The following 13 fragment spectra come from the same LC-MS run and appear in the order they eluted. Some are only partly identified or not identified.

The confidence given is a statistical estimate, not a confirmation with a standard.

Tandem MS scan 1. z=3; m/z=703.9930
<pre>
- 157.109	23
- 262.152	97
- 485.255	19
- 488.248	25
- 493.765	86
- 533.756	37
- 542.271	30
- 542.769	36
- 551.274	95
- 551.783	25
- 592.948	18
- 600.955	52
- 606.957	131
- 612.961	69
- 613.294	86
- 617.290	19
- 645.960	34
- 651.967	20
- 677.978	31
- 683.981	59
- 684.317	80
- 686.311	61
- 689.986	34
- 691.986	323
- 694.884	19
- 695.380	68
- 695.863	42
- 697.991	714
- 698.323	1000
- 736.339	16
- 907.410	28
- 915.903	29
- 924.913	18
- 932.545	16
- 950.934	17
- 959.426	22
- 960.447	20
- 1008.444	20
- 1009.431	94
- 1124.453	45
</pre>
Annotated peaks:
ion	m/z
y2 +SR	262.152
y4 +PE	488.248
y5 +E	617.290
y8++ +GRR	493.765
y9++ +D	551.274
y15+++	612.961
b9	1009.431
b10 +D	1124.453
b16++	924.913
y1-H2O	157.109
y8-NH3++	485.255
y9-H2O++	542.271
y9-NH3++	542.769
b16-H2O++	915.903
b17-H2O++	959.426
parent-H2O+++	697.991
parent-NH3+++	698.323
y15+++ 13C	613.294
Top hit: SADARETYDDGRREPESR
ID confidence: good
Also possible: none
Elemental formula: C83H132N30O35; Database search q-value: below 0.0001; Organism: Acididesulfobacillus acetoxydans

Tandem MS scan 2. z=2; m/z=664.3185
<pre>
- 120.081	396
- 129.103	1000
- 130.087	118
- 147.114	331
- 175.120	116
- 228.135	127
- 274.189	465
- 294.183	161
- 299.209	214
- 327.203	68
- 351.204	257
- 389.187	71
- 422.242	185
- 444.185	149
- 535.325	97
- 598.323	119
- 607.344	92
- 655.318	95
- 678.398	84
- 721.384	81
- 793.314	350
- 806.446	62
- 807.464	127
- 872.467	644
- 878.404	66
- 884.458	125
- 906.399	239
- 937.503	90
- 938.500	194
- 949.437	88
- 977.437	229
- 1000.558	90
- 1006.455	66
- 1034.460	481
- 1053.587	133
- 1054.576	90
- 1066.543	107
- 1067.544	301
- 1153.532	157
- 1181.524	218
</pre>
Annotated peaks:
ion	m/z
y1 +K	147.114
y2 +F	294.183
y3 +G	351.204
y4 +A	422.242
y5 +L	535.325
y8 +YGE	884.458
b4	444.185
b7 +YGE	793.314
b8 +L	906.399
b9 +A	977.437
b10 +G	1034.460
b11 +F	1181.524
y1-H2O	129.103
y1-NH3	130.087
a8	878.404
a9	949.437
a11	1153.532
parent-H2O++	655.318
F immonium	120.081
Top hit: GRDDYGELAGFK
ID confidence: firm
Also possible: none
Elemental formula: C58H86N16O20; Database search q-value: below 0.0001; Organism: Acididesulfobacillus acetoxydans
Probably mixed in: IGGVKPTWVDVR (2+), giving y1 175.120, b3 228.135, y2 274.189, b4 327.203, y7 872.467, y8 1000.558

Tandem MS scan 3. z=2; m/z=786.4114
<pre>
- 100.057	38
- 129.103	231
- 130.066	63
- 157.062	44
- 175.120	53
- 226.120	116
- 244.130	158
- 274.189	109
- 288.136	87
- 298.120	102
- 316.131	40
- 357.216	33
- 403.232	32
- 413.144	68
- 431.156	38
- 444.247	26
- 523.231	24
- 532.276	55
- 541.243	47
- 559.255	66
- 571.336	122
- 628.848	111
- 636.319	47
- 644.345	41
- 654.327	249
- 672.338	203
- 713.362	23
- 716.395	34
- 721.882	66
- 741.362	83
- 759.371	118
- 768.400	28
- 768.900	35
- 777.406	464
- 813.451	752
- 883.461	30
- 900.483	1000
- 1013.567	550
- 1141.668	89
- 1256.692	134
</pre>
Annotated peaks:
ion	m/z
y1 +R	175.120
y2 +V	274.189
y3 +E	403.232
y4 +E	532.276
y6 +AI	716.395
y7 +P	813.451
y8 +S	900.483
y9 +L	1013.567
y10 +K	1141.668
y10++	571.336
y11 +D	1256.692
y11++	628.848
y12++ +W	721.882
b2 +EW	316.131
b3 +D	431.156
b4 +K	559.255
b5 +L	672.338
b6 +S	759.371
y8-NH3	883.461
b2-H2O	298.120
b3-H2O	413.144
b4-H2O	541.243
b5-H2O	654.327
b6-H2O	741.362
a2	288.136
a5	644.345
parent-H2O++	777.406
int. DK	244.130
int. DKL	357.216
int. DKLS	444.247
Top hit: EWDKLSPAIEEVR
ID confidence: firm
Also possible: none
Elemental formula: C70H110N18O23; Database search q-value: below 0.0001; Organism: Acididesulfobacillus acetoxydans

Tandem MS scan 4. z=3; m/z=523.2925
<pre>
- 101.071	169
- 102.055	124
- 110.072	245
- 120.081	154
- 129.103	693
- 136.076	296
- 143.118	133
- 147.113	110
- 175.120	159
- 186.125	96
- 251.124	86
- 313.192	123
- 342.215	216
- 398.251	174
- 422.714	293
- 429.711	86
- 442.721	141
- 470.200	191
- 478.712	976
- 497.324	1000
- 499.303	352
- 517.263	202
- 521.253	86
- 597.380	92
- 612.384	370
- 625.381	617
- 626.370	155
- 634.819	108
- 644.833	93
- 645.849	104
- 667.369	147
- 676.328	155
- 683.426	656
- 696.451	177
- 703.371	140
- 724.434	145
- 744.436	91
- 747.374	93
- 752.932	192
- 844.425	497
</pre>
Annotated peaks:
ion	m/z
y1 +K	147.113
y5	676.328
y6 +A	747.374
y7 +P	844.425
y7++	422.714
b4	398.251
b5 +V	497.324
b6 +Q	625.381
b6++	313.192
b7 +V	724.434
y1-H2O	129.103
a6	597.380
a7	696.451
Q immonium	101.071
E immonium	102.055
Top hit: RGIAVQVPAWDVEK
ID confidence: firm
Also possible: none
Elemental formula: C71H114N20O20; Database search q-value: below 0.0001; Organism: Acididesulfobacillus acetoxydans

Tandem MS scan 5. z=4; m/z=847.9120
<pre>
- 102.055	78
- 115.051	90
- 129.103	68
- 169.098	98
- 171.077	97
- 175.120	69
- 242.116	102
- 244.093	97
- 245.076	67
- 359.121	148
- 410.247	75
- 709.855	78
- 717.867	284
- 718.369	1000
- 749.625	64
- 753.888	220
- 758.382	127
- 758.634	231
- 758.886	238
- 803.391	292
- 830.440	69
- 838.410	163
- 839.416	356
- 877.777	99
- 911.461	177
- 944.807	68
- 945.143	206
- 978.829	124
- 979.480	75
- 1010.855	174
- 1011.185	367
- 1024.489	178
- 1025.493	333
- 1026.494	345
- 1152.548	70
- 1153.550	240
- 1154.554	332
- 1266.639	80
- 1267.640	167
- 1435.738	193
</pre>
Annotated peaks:
ion	m/z
y1 +R	175.120
y14++	803.391
y26+++	944.807
b2 +GG	115.051
b3 +E	244.093
b4 +D	359.121
b21++	1026.494
E immonium	102.055
y26+++ 13C	945.143
Top hit: GGEDPTTTDANLVAGRLDPGNFENKVDMEAVR
ID confidence: tentative
Also possible: none

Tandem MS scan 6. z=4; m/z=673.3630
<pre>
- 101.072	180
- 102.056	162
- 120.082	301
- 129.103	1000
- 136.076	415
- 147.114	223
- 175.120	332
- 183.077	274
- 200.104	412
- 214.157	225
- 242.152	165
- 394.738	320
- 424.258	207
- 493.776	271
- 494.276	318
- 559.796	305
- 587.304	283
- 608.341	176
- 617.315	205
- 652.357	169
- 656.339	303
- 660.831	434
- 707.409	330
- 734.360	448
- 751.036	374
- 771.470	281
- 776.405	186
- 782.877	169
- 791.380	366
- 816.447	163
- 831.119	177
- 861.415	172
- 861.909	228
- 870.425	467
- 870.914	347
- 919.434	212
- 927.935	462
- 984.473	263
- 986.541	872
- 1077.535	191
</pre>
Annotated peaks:
ion	m/z
y1 +K	147.114
y7	776.405
y9 +PL	986.541
y9++	493.776
y23+++	831.119
b2 +AQ	200.104
y1-H2O	129.103
b2-NH3	183.077
b9-NH3	861.415
Q immonium	101.072
E immonium	102.056
Y immonium	136.076
y9++ 13C	494.276
Top hit: AQGYSVGKSLLEEDKVPLAQDLMAK
ID confidence: tentative
Also possible: none

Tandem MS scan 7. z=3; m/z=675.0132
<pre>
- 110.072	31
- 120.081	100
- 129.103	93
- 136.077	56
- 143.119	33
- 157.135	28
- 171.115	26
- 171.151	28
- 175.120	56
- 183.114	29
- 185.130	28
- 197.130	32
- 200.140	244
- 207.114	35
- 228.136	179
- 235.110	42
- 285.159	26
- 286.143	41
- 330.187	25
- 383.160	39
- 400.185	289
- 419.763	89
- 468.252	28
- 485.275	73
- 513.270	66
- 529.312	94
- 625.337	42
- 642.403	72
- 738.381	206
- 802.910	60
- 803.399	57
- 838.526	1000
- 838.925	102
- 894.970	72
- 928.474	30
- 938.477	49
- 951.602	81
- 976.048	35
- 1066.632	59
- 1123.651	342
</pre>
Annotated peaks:
ion	m/z
y1 +R	175.120
y10++	625.337
y12++ +PE	738.381
y13++ +E	802.910
y15++ +LA	894.970
y16++ +S	938.477
b2 +FS	235.110
b3-H2O	330.187
a2	207.114
F immonium	120.081
Top hit: FSLAEPEGIEERFTLER
ID confidence: good
Also possible: none
Elemental formula: C90H139N23O30; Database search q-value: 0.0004; Organism: Acididesulfobacillus acetoxydans
Probably mixed in: NLGDIPVLGPSLR (2+), giving b2 228.136, b3 285.159, b4 400.185, b5 513.270, y5 529.312, y6 642.403, y8 838.526, y9 951.602, y10 1066.632, y11 1123.651

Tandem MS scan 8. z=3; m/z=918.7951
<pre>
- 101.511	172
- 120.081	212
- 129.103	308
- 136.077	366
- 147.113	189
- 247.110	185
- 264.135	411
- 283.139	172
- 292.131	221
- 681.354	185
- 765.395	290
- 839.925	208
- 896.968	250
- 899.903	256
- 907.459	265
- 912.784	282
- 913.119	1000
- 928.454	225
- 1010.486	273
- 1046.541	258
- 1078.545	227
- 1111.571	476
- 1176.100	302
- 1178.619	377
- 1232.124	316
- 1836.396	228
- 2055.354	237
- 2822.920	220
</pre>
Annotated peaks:
ion	m/z
y1 +K	147.113
y8	765.395
y9 +Y	928.454
y16++	839.925
y19++ +NWL	1046.541
y22++ +IEE	1232.124
b2 +QY	292.131
y1-H2O	129.103
a2	264.135
parent-H2O+++	912.784
parent-NH3+++	913.119
F immonium	120.081
Y immonium	136.077
Top hit: QYIEENWLRPDAPTIYGFNSGVGK
ID confidence: good
Also possible: none
Elemental formula: C126H184N32O38; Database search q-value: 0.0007; Organism: Acididesulfobacillus acetoxydans

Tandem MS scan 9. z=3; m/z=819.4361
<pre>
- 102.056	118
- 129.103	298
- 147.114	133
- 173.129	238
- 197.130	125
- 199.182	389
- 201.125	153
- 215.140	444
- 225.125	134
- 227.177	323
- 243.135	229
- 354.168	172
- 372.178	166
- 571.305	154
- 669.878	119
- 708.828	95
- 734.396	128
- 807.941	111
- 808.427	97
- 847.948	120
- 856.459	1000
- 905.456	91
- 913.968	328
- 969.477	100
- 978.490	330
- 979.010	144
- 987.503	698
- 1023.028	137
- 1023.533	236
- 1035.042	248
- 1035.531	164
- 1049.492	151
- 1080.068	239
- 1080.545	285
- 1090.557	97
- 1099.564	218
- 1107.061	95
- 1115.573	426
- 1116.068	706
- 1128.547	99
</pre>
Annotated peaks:
ion	m/z
y1 +K	147.114
y17++	987.503
y18++ +A	1023.028
y20++ +AN	1115.573
b2 +IL	227.177
y1-H2O	129.103
y20-NH3++	1107.061
a2	199.182
E immonium	102.056
y18++ 13C	1023.533
y20++ 13C	1116.068
Top hit: ILANAPQTNMRDTETELLNALK
ID confidence: tentative
Also possible: none

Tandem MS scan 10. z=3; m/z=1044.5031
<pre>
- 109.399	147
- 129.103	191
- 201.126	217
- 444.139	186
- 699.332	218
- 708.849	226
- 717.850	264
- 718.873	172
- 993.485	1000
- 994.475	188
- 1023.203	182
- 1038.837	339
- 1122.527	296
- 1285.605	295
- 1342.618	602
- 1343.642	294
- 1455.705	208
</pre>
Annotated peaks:
ion	m/z
y9	993.485
y10 +E	1122.527
y11 +Y	1285.605
y12 +G	1342.618
y13 +L	1455.705
b12++	717.850
y23-NH3++	1343.642
b12-H2O++	708.849
a2	201.126
parent-NH3+++	1038.837
Top hit: DIEAVDRFNDKMIELGYEPMGEFGISR
ID confidence: tentative
Also possible: none

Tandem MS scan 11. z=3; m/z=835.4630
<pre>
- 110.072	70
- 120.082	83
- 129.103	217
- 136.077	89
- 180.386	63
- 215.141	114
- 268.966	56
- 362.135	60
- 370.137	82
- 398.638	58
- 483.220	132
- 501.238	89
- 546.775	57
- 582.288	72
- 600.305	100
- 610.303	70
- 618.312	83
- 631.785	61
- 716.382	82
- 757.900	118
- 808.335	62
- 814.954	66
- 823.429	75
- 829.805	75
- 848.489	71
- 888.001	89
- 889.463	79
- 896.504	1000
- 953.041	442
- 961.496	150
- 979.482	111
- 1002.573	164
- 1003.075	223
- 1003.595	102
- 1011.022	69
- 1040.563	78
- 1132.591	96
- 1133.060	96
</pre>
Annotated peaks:
ion	m/z
y16++	896.504
y17++ +L	953.041
y18++ +V	1002.573
b6	501.238
b7 +V	600.305
y1-H2O	129.103
y16-NH3++	888.001
b5-H2O	370.137
b6-H2O	483.220
b7-H2O	582.288
b10-H2O	889.463
parent-NH3+++	829.805
int. LT	215.141
y18++ 13C	1003.075
Top hit: ESGGGLVLPPEEPERLAEAVLTLK
ID confidence: tentative
Also possible: none

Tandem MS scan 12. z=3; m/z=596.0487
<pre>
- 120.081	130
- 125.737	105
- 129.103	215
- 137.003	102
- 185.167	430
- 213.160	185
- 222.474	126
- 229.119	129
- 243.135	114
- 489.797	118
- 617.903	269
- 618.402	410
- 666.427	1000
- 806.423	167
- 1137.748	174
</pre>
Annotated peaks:
ion	m/z
y10	1137.748
y11++ +P	617.903
y12++ +P	666.427
b2 +VI	213.160
y1-H2O	129.103
a2	185.167
int. IE	243.135
Top hit: VIELPPPLLVLLREGK
ID confidence: good
Also possible: none
Elemental formula: C85H148N20O21; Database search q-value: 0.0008; Organism: Acididesulfobacillus acetoxydans

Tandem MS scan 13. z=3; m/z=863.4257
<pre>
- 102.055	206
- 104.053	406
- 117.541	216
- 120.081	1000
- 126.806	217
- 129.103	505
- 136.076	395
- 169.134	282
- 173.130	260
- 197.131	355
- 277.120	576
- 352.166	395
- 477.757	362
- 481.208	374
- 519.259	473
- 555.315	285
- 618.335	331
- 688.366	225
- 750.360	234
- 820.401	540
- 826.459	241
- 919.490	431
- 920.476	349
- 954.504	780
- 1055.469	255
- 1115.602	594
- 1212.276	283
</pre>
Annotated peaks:
ion	m/z
y4	519.259
y5 +V	618.335
y7 +AM	820.401
y10 +PVV	1115.602
b3 +GFF	352.166
b4 +E	481.208
b9	1055.469
y1-H2O	129.103
int. FE	277.120
int. PTVNYI	688.366
E immonium	102.055
M immonium	104.053
F immonium	120.081
Y immonium	136.076
Top hit: GFFEPTVNYIMSSPVVAMVWEGK
ID confidence: good
Also possible: none
Elemental formula: C121H178N26O33S2; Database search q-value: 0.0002; Organism: Acididesulfobacillus acetoxydans

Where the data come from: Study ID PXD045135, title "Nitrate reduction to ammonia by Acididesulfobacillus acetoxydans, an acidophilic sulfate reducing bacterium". organism=Acididesulfobacillus acetoxydans. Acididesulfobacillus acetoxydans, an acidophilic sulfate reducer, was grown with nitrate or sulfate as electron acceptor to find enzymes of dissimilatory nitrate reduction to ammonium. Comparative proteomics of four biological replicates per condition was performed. Sample details: strain: DSM 29876; material: cells; medium: anoxic basal medium with glycerol and yeast extract; time: mid-exponential phase; treatment: nitrate as electron acceptor (20 mM nitrate). The digestion used trypsin. MS2 spectra: HCD, acquired on Orbitrap Exploris 480.